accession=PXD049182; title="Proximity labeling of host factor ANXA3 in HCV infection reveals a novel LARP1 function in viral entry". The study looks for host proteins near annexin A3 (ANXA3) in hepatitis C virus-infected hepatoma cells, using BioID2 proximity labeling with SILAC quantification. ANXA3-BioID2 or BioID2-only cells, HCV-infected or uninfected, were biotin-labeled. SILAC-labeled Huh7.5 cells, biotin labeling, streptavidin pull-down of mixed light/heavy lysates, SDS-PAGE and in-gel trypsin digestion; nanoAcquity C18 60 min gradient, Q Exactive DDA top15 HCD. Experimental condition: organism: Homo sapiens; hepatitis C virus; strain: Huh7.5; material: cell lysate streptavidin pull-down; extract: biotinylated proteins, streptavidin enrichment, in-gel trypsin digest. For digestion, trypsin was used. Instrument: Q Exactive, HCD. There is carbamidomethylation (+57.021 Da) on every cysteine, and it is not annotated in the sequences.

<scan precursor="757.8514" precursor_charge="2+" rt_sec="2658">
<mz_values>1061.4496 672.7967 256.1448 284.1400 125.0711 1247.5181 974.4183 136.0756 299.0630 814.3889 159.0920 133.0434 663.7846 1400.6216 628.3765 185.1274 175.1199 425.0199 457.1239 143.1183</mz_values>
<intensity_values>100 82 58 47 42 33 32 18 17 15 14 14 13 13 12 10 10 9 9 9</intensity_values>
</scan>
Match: GLPWSCSADEVQR(+10.01)
How sure: confident, 99%
Molecular formula: C57[13C]6H97N15[15N]4O22S; Calculated monoisotopic mass: 1513.6859 Da; Error: +1.6 ppm; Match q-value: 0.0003
Peaks accounted for:
imm. C(cam) 133.0434
a2 143.1183
imm. W 159.0920
y1 185.1274
int. PW-CO 256.1448
int. PW 284.1400
y11-H2O++ 663.7846
y11++ 672.7967
y7 814.3889
b9 974.4183
y9 1061.4496
y10 1247.5181